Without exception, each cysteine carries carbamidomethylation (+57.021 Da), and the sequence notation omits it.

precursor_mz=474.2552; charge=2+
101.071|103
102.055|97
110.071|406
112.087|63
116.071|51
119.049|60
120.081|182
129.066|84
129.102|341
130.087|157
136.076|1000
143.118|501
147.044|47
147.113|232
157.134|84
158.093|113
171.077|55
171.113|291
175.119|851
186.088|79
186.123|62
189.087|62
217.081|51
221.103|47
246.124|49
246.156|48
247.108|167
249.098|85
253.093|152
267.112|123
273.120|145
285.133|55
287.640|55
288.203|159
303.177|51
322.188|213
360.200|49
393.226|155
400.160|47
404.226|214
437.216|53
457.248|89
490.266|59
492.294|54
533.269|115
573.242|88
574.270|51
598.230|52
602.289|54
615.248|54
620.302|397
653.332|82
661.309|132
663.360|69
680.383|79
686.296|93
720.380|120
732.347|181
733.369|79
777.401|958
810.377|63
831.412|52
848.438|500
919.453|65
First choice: VAGGGNVFAR
Posterior probability: 0.99
PTMs: none
Theoretical neutral mass: 946.4985 Da
Precursor error: -2.8 ppm
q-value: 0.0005
Organism: Bombyx mori
Fragment assignments: 112.087 is imm. R-NH3; 120.081 is imm. F; 143.118 is a2; 158.093 is y1-NH3; 171.113 is b2; 175.119 is y1; 186.088 is int. AGG; 246.156 is y2; 393.226 is y3; 492.294 is y4; 663.360 is y6; 720.380 is y7; 777.401 is y8; 831.412 is y9-NH3; 848.438 is y9
Further peaks fit a co-eluting peptide: NTFHDAISETQR [z=3] - 303.177 is y2; 404.226 is y3; 533.269 is y4; 620.302 is y5; 919.453 is y8

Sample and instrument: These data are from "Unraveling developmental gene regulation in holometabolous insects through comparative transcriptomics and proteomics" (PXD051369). This one is from Bombyx mori. Experimental condition: material: whole animal; time: egg, freshly laid (white); stage: egg. Proteins were cut into peptides with trypsin. MS2 spectra: HCD, acquired on Orbitrap Exploris 480.